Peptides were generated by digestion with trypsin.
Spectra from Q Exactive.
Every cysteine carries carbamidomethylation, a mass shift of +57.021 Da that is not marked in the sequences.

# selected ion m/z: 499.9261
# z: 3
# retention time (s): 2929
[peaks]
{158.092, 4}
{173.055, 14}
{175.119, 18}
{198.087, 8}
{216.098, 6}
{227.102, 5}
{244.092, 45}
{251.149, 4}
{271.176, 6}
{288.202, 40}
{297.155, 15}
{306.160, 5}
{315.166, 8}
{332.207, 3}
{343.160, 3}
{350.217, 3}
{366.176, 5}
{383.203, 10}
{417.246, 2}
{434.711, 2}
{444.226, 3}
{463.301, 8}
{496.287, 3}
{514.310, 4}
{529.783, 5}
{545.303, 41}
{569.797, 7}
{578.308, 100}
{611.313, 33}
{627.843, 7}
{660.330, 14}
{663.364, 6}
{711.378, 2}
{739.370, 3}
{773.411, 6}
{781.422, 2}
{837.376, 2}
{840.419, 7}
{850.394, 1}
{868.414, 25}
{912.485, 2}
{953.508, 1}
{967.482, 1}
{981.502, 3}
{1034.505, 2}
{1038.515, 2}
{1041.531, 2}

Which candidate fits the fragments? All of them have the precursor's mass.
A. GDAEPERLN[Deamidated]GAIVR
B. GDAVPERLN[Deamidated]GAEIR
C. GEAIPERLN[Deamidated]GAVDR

The answer is B.

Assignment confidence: 0.99
Annotation: y10++ 578.31 | b3 244.09 | y5 545.30 | y2 288.20 | int. PERLN[Deamidated] 611.31 | y1 175.12 | y6 660.33 | b2 173.06 | int. PER 383.20 | a4 315.17 | y10-NH3++ 569.80 | y11++ 627.84 | a3 216.10 | y12++ 663.36 | y2-NH3 271.18 | y7 773.41 | int. PE 227.10 | y9++ 529.78 | y1-NH3 158.09 | int. PERL 496.29 | b4 343.16 | y9-NH3 1041.53 | y8-NH3 912.49 | y3 417.25